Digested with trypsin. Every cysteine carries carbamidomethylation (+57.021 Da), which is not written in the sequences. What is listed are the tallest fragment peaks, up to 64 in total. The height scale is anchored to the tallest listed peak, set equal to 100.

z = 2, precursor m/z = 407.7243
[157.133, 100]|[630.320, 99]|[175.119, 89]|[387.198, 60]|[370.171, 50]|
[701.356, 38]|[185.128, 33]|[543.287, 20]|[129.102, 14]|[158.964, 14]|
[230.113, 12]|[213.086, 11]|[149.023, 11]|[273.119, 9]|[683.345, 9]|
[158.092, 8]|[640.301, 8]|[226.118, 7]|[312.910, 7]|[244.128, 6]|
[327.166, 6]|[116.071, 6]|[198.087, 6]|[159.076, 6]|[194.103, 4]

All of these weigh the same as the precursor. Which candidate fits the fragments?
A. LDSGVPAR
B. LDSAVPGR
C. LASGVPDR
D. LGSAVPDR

It's C: LASGVPDR.

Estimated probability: 99%
Explained peaks:
* 157.133 = a2
* 630.320 = y6
* 175.119 = y1
* 387.198 = y3
* 370.171 = y3-NH3
* 701.356 = y7
* 185.128 = b2
* 543.287 = y5
* 213.086 = int(PD)
* 273.119 = y2-NH3
* 683.345 = y7-H2O
* 158.092 = y1-NH3
* 226.118 = int(SGV-H2O)
* 244.128 = int(SGV)
* 159.076 = int(AS)